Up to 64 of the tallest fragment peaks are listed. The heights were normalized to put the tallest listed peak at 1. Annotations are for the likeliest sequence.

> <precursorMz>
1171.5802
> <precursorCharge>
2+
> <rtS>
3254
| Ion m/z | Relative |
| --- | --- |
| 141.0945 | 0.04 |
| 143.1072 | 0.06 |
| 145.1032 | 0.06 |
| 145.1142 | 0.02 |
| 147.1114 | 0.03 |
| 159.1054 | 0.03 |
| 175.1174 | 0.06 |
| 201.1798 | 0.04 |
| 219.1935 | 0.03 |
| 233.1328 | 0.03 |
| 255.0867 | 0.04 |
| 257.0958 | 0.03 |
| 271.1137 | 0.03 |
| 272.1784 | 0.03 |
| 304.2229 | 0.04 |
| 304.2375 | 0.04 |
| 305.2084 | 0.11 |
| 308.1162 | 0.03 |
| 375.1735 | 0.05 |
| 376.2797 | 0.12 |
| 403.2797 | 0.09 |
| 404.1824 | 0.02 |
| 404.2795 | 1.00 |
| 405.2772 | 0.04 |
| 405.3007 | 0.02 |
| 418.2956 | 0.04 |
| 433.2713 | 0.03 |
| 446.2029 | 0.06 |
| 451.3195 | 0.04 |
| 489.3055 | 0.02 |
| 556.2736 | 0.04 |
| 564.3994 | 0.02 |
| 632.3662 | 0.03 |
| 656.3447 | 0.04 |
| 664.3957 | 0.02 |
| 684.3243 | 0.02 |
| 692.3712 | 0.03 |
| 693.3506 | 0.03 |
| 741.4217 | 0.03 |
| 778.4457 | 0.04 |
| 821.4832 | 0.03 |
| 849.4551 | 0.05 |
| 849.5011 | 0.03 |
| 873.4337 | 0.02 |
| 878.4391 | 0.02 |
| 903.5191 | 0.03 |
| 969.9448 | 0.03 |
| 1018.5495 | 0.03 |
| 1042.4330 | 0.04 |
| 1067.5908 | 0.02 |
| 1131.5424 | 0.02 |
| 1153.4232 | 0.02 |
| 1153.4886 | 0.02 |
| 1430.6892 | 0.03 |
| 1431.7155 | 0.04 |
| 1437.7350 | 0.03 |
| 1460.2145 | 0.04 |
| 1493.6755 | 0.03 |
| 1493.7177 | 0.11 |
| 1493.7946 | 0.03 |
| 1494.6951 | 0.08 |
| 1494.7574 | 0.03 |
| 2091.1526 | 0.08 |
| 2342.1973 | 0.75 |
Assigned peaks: 175.1174 is y1, 305.2084 is whole tag, 376.2797 is a1, 404.1824 is y4, 404.2795 is b1, 446.2029 is internal PYNA, 664.3957 is b3, 778.4457 is b4, 969.9448 is y17²⁺, 1042.4330 is y9, 1153.4886 is y10-NH3, 1493.7177 is y13
Peptide call: (+304.21)-VPYNAPLIQFSSWMGGDR (probable)
Mods: an iTRAQ 8-plex tag on the N-terminus
Intensity explained: 39%
Bond coverage: 7 of 17
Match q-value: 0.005
Measured neutral mass: 2341.146 Da

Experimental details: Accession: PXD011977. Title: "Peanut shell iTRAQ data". Organism: Arachis hypogaea. Conditions of this sample: run type: fraction series; material: shell; extract: high-pH reversed-phase peptide fraction; itraq channels: mixed treatment conditions. Digestion enzyme: trypsin. The experiment used TripleTOF 5600 as its mass spectrometer.